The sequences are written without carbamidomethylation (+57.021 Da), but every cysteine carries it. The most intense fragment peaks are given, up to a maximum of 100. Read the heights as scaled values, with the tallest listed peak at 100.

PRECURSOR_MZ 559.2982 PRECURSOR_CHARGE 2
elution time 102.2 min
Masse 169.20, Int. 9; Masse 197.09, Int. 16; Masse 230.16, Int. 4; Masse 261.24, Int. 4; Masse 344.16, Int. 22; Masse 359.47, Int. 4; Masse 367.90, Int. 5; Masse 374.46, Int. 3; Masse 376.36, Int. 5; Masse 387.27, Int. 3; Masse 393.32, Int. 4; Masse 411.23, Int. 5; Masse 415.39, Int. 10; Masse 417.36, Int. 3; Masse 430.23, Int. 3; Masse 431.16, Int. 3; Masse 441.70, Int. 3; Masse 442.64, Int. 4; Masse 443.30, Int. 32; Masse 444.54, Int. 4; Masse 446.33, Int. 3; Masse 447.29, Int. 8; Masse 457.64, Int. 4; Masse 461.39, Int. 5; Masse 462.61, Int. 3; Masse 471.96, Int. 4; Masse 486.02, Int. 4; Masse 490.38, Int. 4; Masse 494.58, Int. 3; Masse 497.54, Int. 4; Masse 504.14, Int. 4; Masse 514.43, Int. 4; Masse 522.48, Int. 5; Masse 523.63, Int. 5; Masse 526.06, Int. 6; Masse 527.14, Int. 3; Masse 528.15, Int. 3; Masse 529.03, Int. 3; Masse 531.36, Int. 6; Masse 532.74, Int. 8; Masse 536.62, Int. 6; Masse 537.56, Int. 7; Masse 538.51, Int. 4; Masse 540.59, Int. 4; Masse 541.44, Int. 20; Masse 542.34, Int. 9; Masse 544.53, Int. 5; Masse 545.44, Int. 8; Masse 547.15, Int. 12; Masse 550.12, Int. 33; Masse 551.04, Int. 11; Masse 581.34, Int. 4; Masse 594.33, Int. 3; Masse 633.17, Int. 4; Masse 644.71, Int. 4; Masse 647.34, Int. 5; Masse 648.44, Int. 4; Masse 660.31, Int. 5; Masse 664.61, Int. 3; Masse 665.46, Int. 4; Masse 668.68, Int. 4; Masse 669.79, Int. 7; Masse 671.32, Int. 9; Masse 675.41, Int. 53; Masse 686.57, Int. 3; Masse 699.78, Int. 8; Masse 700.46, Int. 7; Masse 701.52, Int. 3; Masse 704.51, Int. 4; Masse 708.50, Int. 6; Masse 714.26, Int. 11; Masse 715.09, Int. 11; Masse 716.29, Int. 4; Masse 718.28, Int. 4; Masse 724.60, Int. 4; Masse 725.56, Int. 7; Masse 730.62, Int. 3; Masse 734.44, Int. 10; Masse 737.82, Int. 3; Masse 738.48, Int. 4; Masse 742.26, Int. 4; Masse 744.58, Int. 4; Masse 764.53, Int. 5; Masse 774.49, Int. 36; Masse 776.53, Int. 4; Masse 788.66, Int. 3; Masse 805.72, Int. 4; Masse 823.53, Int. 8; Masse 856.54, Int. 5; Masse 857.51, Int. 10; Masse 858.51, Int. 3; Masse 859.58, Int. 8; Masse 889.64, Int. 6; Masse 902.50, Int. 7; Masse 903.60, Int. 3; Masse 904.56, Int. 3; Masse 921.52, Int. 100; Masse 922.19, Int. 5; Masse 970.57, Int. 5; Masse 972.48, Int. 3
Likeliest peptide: [Delta:H(2)C(2)]-AVFVLDADNK
Match probability: 0.65
Measured neutral mass: 1116.582 Da
Explained peaks: 169.20 -> a2, 197.09 -> b2, 261.24 -> y2, 344.16 -> b3, 415.39 -> a4, 430.23 -> y4-17, 443.30 -> b4, 447.29 -> y4, 550.12 -> prec-18^2, 671.32 -> b6, 675.41 -> y6, 774.49 -> y7, 857.51 -> b8, 858.51 -> b8 iso1, 921.52 -> y8

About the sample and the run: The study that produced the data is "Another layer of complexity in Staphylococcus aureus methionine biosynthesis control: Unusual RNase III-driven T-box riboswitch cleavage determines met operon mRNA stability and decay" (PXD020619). Sample origin: Staphylococcus aureus subsp. aureus str. Newman. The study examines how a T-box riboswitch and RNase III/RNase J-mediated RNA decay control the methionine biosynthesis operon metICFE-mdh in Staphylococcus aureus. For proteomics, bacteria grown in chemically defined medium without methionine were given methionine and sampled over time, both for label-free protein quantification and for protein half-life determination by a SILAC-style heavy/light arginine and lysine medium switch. Protease for the digest: trypsin. The method of fragmentation was CID. Low-resolution MS/MS; allow 0.5 m/z on fragment masses.